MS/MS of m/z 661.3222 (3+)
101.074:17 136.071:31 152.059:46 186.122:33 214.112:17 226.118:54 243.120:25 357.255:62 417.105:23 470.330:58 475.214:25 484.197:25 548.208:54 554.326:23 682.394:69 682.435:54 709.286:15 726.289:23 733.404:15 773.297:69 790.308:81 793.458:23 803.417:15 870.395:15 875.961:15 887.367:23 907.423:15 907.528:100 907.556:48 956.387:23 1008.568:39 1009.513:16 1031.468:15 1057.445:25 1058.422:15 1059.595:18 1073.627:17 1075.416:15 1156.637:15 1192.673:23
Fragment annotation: [(357.255, "y3 +PLK"), (470.330, "y4 +I"), (907.528, "y8"), (1008.568, "y9 +T"), (1192.673, "y11 +PS"), (548.208, "b5"), (790.308, "b7 +NQ"), (887.367, "b8 +P"), (1075.416, "b10 +ST"), (793.458, "y7-NH3"), (417.105, "b4-H2O"), (956.387, "b9-H2O"), (1057.445, "b10-H2O"), (1058.422, "b10-NH3"), (226.118, "internal-QP")]
Matches:
- N[+0.9840]GDM[+15.9949]LNQPSTPQPDIPLK (0.75)

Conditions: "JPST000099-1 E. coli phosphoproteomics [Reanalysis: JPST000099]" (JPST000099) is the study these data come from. The material is from Escherichia coli. Enzyme: trypsin. Analysis was carried out on TripleTOF 5600.